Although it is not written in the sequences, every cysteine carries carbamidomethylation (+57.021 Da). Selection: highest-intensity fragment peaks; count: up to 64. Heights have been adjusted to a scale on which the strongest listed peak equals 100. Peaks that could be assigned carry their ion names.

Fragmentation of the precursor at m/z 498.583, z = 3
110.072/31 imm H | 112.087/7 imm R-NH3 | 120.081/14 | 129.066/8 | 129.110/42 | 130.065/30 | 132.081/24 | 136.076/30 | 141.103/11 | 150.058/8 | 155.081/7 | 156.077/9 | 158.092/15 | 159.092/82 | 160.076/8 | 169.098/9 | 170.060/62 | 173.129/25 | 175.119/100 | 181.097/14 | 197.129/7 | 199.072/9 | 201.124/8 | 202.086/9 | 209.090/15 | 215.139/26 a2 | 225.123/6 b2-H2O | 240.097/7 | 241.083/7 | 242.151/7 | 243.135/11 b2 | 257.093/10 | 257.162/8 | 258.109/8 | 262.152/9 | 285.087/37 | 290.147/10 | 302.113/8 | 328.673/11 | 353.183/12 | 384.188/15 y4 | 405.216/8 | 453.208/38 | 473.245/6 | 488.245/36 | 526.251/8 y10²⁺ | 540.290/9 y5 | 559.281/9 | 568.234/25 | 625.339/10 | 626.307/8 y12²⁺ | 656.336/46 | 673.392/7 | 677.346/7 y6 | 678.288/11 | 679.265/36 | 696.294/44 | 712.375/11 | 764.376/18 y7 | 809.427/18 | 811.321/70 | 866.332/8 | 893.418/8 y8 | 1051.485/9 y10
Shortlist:
  LESLSAESHRPPGN (85%)
  anything else (15%)
PTMs: none
Molecular formula: C62H100N20O23
Monoisotopic mass: 1492.7270 Da
Share of listed intensity explained: 13%
From protein: Adenylyl cyclase-associated protein 2 (CAP2, P40123)
Residues: 18-31
Taxon: Homo sapiens
Precursor neutral mass: 1492.727 Da

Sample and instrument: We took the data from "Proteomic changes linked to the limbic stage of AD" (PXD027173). Organism(s): Homo sapiens. Postmortem brain regions affected in the limbic stage of Alzheimer's disease (Braak III-IV) were compared with control brains by global proteomics, acetylation stoichiometry and phosphoproteomics. The regions are total hippocampus, CA1, entorhinal cortex and perirhinal cortex. Only 7 runs are deposited here, all from Alzheimer's disease tissue, mostly phosphoproteome runs. Experimental condition: material: brain tissue, entorhinal cortex; clinical group: Alzheimer's disease (Braak stage III-IV); extract: NAS-d3 chemical acetylation, unenriched peptides (global proteome and acetylome). The proteins underwent trypsin digestion. Fragmentation by HCD; spectra measured on Q Exactive HF.